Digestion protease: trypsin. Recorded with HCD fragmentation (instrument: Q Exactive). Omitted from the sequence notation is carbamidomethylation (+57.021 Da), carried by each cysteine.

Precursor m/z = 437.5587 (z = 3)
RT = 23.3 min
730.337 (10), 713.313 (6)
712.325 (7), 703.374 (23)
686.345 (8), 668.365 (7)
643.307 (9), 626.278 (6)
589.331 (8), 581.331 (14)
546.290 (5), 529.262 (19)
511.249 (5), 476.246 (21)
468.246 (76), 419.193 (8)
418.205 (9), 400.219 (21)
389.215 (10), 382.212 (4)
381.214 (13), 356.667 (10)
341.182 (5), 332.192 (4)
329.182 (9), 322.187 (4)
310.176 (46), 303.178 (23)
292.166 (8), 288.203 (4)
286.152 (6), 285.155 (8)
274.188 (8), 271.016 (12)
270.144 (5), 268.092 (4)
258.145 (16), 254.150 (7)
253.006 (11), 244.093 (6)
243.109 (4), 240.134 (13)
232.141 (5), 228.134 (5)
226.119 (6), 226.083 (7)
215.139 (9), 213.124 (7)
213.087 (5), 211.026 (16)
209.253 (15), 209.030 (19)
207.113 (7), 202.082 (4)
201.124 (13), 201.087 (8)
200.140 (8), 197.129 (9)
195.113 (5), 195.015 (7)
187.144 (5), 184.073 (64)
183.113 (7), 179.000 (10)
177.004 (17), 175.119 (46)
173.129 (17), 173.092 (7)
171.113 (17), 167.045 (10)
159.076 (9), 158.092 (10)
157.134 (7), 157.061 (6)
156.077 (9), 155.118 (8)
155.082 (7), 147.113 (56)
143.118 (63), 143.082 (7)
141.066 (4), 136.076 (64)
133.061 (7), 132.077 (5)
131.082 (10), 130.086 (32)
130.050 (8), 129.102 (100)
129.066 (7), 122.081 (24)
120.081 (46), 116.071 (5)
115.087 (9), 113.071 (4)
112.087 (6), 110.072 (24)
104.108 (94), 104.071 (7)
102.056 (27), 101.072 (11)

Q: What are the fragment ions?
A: {"imm(E)": 102.06, "y1-18": 129.10, "y1-17": 130.09, "imm(Y)": 136.08, "y1": 147.11, "b2-18": 240.13, "b2": 258.15, "y2-18": 292.17, "y2": 310.18, "b3": 329.18, "b7-18^2+": 356.67, "y3": 381.21, "b4-18": 382.21, "b4": 400.22, "y4": 468.25, "b5-18": 511.25, "b5": 529.26, "y5": 581.33, "b6-17": 626.28, "b6": 643.31, "y6": 668.37, "b7-18": 712.33, "b7-17": 713.31, "b7": 730.34}

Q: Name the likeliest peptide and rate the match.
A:
#1 KEAAENSLSAYK [confident, 99%]